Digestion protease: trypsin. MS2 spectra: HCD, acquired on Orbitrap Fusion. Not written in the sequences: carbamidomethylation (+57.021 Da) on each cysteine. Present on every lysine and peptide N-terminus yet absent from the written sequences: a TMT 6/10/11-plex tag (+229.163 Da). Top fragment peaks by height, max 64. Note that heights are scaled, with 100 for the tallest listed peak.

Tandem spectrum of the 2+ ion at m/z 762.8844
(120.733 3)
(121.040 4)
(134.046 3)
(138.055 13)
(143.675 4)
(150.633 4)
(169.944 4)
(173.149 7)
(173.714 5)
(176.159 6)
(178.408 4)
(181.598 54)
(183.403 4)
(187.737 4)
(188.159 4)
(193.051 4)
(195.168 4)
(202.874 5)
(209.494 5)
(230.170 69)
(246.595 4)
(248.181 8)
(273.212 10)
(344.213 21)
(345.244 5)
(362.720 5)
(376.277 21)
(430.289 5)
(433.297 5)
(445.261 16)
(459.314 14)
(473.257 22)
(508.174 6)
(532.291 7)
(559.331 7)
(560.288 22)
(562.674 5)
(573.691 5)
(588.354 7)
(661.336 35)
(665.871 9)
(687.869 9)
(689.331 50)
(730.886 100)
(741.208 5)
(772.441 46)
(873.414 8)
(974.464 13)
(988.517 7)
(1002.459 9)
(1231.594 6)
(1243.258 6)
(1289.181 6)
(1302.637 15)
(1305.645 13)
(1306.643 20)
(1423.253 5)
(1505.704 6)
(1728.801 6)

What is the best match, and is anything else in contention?
NESEPSEM(+15.99)K
Est. probability: 99%

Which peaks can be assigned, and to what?
230.170 is cleaved tag | 344.213 is b1 | 376.277 is y1 | 445.261 is a2 | 459.314 is y2-CH4SO | 473.257 is b2 | 532.291 is a3 | 560.288 is b3 | 588.354 is y3-CH4SO | 661.336 is a4 | 689.331 is b4 | 730.886 is parent-CH4SO^2 | 772.441 is y5-CH4SO | 873.414 is b6 | 974.464 is a7 | 988.517 is y7-CH4SO | 1002.459 is b7

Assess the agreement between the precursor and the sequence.
The m/z should be 762.8844 in theory, so the error is 0.0 ppm.